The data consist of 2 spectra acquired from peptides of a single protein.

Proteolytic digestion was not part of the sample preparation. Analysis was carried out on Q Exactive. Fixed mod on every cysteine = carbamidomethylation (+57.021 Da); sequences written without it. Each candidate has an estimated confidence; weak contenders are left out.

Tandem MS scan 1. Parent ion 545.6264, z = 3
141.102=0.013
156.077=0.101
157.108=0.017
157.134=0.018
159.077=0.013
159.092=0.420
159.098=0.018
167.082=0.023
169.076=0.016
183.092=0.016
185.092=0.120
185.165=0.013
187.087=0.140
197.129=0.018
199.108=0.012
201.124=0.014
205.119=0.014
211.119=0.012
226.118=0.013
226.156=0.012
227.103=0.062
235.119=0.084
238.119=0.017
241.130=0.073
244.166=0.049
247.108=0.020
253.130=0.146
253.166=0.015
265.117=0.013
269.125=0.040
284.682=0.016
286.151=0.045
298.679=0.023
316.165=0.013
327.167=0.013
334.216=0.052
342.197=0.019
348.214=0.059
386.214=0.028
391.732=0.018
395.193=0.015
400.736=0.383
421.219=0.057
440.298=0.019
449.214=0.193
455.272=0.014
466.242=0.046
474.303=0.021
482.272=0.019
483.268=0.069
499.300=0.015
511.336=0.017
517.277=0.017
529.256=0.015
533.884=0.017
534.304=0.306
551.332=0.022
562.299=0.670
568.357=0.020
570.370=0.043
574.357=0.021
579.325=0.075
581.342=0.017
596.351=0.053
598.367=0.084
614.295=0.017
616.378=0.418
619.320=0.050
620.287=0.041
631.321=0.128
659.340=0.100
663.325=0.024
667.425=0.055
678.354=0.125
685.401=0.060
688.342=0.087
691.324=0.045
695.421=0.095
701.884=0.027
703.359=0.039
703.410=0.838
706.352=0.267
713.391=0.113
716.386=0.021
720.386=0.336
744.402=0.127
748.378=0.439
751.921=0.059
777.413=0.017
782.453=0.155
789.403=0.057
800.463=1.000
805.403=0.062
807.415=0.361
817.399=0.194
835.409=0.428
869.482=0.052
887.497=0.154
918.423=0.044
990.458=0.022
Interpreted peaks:
y2+	205.119
y4+	474.303
y6+	616.378
y7+	703.410
y8+	800.463
y8++	400.736
y9+	887.497
b2+	286.151
b3+	449.214
b4+	562.299
b5+	748.378
b6+	835.409
b11++	659.340
y6-H2O+	598.367
y7-H2O+	685.401
y8-H2O+	782.453
y8-H2O++	391.732
y9-H2O+	869.482
b2-NH3+	269.125
b6-H2O+	817.399
a3+	421.219
a4+	534.304
a5+	720.386
a6+	807.415
SA internal	159.077
SP-H2O internal	167.082
SP internal	185.092
PSAA internal	327.167
SAAR internal	386.214
ARLV internal	440.298
PSAAR internal	483.268
PSAARL internal	596.351
imm(W)	159.092
Best match: REYLWSPSAARLVS
Assignment confidence: 99%

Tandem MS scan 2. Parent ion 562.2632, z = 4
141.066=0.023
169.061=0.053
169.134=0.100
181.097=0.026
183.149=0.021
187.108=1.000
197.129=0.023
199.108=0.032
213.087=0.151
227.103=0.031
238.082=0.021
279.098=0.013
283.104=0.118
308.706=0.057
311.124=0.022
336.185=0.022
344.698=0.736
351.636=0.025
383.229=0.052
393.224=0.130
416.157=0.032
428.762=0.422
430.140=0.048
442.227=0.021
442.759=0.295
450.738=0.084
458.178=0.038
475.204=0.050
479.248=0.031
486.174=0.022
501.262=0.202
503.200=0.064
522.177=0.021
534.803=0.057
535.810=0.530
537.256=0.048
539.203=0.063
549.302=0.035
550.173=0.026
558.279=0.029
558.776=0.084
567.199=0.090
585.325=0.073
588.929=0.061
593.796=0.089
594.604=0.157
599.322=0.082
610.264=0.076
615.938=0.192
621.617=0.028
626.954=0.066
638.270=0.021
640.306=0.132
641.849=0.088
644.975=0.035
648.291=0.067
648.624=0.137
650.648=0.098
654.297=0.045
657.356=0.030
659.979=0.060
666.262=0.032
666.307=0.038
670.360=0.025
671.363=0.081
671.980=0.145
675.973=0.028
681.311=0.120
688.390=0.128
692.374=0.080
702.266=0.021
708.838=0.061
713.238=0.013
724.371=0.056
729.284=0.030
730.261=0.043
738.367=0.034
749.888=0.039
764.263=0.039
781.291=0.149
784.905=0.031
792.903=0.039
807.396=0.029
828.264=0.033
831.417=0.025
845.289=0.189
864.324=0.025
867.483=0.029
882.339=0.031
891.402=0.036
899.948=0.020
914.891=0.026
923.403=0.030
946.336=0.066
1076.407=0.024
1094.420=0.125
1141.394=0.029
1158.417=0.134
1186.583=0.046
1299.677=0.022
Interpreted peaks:
y2+	187.108
y4+	383.229
y9++	535.810
y11++	641.849
y12++	692.374
y13++	749.888
y14++	831.417
y15++	899.948
b16+++	654.297
b2-H2O+	169.061
b3-H2O+	283.104
b4-H2O+	430.140
b5-H2O+	567.199
b6-H2O+	730.261
b7-H2O+	845.289
b8-H2O+	946.336
b10-H2O+	1158.417
b15-H2O++	923.403
HYD internal	416.157
Best match: EGNM[Oxidation]HYDTPDIRRFDPVPA
Assignment confidence: 99%

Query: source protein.
Neuropilin-2 (Nrp2, O35375, Mus musculus).

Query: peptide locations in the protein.
REYLWSPSAARLVS (456-469), EGNMHYDTPDIRRFDPVPA (550-568).

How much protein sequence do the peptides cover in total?
4% (33 of 931 residues).